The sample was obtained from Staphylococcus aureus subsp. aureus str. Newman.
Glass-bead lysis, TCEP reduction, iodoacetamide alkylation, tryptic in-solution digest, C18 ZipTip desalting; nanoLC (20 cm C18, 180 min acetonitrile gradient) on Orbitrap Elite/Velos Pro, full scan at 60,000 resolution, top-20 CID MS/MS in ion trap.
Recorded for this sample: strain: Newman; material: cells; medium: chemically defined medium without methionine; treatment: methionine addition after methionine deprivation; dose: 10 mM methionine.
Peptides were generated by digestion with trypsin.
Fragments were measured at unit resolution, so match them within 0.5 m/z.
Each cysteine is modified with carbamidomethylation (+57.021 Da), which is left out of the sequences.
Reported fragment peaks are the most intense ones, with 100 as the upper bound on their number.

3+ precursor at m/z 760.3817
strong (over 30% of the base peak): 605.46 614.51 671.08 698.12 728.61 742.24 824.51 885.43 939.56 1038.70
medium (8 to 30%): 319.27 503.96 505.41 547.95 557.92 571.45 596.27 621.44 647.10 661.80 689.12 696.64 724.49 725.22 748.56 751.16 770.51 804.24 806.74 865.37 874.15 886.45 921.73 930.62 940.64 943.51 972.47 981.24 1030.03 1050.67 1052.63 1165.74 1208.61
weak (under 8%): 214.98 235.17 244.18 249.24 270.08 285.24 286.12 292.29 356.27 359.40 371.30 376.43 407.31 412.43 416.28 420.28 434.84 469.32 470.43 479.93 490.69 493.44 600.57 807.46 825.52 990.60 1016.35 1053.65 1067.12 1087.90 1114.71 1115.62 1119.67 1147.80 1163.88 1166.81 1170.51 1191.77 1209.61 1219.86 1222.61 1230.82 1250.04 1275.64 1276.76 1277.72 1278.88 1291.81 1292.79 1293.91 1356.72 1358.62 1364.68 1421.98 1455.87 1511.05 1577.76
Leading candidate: VFHRDDDTKLIDQYLTN[+0.9840]GK
Estimated probability: 0.98
PTMs: deamidation on N17; Calculated monoisotopic mass: 2278.1230 Da; Share of listed intensity explained: 64%; Backbone bonds with an ion: 12 of 18; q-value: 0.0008; Neutral mass: 2278.123 Da; Stretches of unproven order: V1-D6, T8-K9
Peak labels: 319.27 [y3], 356.27 [a3], 420.28 [y4], 470.43 [y8++], 557.92 [b9++], 605.46 [b10-H2O++], 614.51 [b10++], 671.08 [b11++], 689.12 [y12-H2O++], 696.64 [y6], 698.12 [y12++], 728.61 [b12++], 770.51 [b6], 804.24 [y14-H2O++], 807.46 [y7-NH3], 824.51 [y7], 825.52 [y7 M+1], 874.15 [b14++], 885.43 [b7], 886.45 [b7 M+1], 921.73 [b15-H2O++], 930.62 [b15++], 939.56 [y8], 940.64 [y8 M+1], 981.24 [b16++], 1038.70 [b17++], 1052.63 [y9], 1053.65 [y9 M+1], 1067.12 [b18++], 1114.71 [b9], 1115.62 [b9 M+1], 1165.74 [y10], 1166.81 [y10 M+1], 1455.87 [b12]